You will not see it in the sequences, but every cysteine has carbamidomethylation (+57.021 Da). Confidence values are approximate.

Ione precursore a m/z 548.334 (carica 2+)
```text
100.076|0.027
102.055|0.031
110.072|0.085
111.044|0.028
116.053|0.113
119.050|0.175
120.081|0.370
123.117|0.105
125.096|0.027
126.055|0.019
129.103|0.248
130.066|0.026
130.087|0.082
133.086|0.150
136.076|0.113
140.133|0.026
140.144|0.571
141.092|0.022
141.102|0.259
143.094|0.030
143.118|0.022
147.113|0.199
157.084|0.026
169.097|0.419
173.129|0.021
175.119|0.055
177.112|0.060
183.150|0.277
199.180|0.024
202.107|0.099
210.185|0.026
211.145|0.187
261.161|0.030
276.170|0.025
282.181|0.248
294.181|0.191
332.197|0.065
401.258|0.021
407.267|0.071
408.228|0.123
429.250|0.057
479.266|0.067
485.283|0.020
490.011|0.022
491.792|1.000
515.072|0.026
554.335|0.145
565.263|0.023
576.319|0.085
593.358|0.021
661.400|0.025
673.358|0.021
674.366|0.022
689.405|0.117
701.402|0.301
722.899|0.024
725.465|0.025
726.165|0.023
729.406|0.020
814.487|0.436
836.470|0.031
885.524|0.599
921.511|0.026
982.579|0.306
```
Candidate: LPALFFLFK
P(correct): 0.80
Could also be: LPAIFFLFK (confidence 0.15)
The sequence fits with Ile and with Leu.
Measured neutral mass: 1094.653 Da
What each peak is (top candidate):
ion	m/z
y8++	491.792
y7	885.524
y6	814.487
internal PA	169.097
immonium F	120.081
y8	982.579
y5	701.402
a2	183.150
internal PA-CO	141.102
b3	282.181
y1-H2O	129.103
y1	147.113
y2	294.181
b2	211.145
y4	554.335
internal LFF	408.228
b6	689.405
internal PALFF	576.319
y1-NH3	130.087
y3	407.267
internal ALFF	479.266
internal ALF	332.197
internal PALF	429.250
internal LF	261.161
y2-H2O	276.170

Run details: Sample origin: Homo sapiens. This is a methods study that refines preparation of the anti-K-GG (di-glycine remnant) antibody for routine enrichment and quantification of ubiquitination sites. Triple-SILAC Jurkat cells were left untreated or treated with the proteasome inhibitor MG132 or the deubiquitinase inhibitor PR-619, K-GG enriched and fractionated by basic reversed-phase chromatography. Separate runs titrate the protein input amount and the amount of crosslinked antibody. Experimental condition: extract: K-GG peptide immunoprecipitation; treatment: none. Digestion of the proteins employed trypsin. Frag. method: HCD.